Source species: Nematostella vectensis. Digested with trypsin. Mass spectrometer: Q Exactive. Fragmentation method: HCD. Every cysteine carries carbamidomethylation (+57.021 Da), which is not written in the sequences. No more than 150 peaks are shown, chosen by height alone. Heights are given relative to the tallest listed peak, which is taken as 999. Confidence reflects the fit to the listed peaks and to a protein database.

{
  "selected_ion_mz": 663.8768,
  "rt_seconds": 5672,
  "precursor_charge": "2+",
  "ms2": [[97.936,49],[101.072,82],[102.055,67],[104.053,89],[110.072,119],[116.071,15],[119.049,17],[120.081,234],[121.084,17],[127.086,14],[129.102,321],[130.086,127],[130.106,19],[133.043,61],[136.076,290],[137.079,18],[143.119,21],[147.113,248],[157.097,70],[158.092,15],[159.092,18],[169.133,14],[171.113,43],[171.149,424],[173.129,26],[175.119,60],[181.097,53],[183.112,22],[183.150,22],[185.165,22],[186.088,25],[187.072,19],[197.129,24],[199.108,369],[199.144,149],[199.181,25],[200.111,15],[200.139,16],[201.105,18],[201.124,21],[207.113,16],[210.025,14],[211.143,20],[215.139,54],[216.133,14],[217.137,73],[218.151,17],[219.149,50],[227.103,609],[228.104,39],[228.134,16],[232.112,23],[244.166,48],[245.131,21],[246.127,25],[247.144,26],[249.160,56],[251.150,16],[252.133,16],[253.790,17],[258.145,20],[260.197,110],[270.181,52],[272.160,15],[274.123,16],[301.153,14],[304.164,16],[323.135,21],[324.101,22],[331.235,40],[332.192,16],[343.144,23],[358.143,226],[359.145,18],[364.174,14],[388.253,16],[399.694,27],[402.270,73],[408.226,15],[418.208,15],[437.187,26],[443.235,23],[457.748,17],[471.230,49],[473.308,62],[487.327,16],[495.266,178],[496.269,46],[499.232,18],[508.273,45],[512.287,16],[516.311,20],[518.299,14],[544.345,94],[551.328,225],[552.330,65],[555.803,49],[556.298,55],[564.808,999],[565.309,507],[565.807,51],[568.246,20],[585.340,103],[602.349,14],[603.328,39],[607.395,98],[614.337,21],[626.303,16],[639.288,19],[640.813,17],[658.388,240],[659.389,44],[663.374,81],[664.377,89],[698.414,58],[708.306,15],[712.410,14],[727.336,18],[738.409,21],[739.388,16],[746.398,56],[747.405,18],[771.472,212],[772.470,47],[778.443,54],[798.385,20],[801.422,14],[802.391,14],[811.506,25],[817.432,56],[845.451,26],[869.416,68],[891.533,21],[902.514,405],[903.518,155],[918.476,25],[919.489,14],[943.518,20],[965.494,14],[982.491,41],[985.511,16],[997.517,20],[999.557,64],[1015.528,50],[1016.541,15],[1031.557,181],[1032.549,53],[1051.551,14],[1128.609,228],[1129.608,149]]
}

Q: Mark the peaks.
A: 147.113 -> y1 +K | 260.197 -> y2 +L | 331.235 -> y3 +A | 402.270 -> y4 +A | 473.308 -> y5 +A | 544.345 -> y6 +A | 658.388 -> y7 +N | 771.472 -> y8 +L | 902.514 -> y9 +M | 1031.557 -> y10 +E | 1128.609 -> y11 +P | 564.808 -> y11²⁺ | 614.337 -> y12²⁺ +V | 199.144 -> b2 +VV | 129.102 -> y1-H2O | 130.086 -> y1-NH3 | 555.803 -> y11-H2O²⁺ | 556.298 -> y11-NH3²⁺ | 171.149 -> a2 | 158.092 -> int(NA-CO) | 169.133 -> int(VP-CO) | 186.088 -> int(NA) | 197.129 -> int(VP) | 199.108 -> int(PE-CO) | 200.139 -> int(LN-CO) | 217.137 -> int(ML-CO) | 227.103 -> int(PE) | 228.134 -> int(LN) | 245.131 -> int(ML) | 358.143 -> int(PEM) | 471.230 -> int(PEML) | 102.055 -> imm E | 104.053 -> imm M | 130.106 -> y1-H2O 13C | 200.111 -> int(PE-CO) 13C | 228.104 -> int(PE) 13C | 359.145 -> int(PEM) 13C | 565.309 -> y11²⁺ 13C | 565.807 -> y11²⁺ 13C2 | 659.389 -> y7 13C | 772.470 -> y8 13C | 903.518 -> y9 13C | 1129.608 -> y11 13C

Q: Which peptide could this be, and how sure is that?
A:
1. VVPEMLNAAAALK	high